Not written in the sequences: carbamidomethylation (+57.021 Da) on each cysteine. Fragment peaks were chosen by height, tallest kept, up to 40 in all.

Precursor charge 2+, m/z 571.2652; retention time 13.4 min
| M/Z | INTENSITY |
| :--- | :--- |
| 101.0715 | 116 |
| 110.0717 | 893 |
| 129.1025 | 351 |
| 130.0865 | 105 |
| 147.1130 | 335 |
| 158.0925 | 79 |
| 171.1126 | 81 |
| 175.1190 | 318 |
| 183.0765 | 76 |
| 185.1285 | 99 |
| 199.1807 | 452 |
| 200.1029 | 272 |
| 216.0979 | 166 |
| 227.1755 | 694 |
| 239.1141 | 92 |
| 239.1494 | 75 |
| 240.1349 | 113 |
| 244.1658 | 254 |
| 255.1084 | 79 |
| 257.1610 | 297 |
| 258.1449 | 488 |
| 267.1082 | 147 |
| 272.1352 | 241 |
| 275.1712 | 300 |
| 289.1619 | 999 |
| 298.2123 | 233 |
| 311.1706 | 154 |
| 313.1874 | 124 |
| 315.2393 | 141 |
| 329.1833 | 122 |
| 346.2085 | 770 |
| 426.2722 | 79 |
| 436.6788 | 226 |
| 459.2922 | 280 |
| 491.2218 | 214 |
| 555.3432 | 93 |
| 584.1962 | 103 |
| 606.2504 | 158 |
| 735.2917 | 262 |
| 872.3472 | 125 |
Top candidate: LGVHEDSN[Deamidated]NR (confidence 0.98)
Chemical formula: C45H72N16O19
Theoretical neutral mass: 1140.5160 Da
Measured neutral mass: 1140.516 Da
Order not fixed by the main ion series: L1-G2, S7-N8
Labelled peaks:
289.16: y2
110.07: H immonium
175.12: y1
735.29: y6
272.14: y2-17
436.68: y7(2+)
491.22: y4
606.25: y5
872.35: y7
171.11: b2
158.09: y1-17

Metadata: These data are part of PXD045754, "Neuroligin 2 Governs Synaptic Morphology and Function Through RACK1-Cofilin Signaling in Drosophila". Sample from Drosophila melanogaster. Sample conditions: extract: affinity pull-down. The proteins were cleaved with trypsin. Mass spectrometer Q Exactive, fragmentation HCD.